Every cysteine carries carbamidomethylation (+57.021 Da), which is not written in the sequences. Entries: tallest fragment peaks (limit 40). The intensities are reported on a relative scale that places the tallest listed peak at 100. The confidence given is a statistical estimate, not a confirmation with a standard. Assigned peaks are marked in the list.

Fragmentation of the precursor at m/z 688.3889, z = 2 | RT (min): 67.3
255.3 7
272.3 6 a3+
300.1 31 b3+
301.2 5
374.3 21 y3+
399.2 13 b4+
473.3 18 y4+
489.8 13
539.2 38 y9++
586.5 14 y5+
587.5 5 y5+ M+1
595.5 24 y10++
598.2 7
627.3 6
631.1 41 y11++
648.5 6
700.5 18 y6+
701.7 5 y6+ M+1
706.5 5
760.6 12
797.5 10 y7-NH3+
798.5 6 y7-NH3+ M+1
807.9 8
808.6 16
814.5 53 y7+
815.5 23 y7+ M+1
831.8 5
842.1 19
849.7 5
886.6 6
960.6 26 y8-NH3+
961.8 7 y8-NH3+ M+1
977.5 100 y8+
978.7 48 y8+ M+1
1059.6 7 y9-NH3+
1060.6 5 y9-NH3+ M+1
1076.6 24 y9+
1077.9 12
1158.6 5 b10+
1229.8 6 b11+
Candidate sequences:
1. DALVYNNLVRAK (confident)
Modified residues: none | Elemental formula: C61H102N18O18 | Calculated mass: 1374.7619 Da | Protein: Fatty acid synthase subunit alpha (fas2, Q10289) | Protein positions: 1649-1660 | Order taken from the database: none

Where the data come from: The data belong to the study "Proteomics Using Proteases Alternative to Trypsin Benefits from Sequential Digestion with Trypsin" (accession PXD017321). Taxon: Schizosaccharomyces pombe OY26. Experimental condition: strain: oy26; material: whole cell lysate; extract: in-gel digest with AspN. Protease for the digest: Asp-N. The instrument in this experiment was LTQ Orbitrap Elite; ions were fragmented by CID. Expect fragment mass errors of up to 0.5 m/z.